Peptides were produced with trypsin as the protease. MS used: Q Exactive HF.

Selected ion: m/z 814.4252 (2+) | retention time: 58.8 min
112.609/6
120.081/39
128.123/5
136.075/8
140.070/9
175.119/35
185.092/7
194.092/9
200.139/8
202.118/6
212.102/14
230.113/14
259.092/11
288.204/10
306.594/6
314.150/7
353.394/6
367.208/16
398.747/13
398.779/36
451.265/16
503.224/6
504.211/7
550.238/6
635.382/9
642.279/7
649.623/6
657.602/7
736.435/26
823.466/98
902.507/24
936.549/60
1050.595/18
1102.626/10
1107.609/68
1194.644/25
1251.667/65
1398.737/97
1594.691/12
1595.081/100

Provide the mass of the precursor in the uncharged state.
1626.836 Da, obtained as 2 × (m/z − 1.00728).

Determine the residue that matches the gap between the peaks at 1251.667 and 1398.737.
Delta = 147.070; match: phenylalanine (F) (residue mass 147.068).

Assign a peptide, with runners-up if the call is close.
QTFGSGNLSTALYIR (very strong)

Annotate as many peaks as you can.
120.081	F immonium
136.075	Y immonium
175.119	y1
202.118	a2
212.102	b2-H2O
230.113	b2
288.204	y2
451.265	y3
503.224	b5-H2O
504.211	b5-NH3
635.382	y5
736.435	y6
823.466	y7
936.549	y8
1050.595	y9
1107.609	y10
1194.644	y11
1251.667	y12
1398.737	y13

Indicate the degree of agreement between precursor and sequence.
Computed m/z 814.4256, giving -0.4 ppm error.

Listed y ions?
y1, y2, y3, y5, y6, y7, y8, y9, y10, y11, y12 and y13.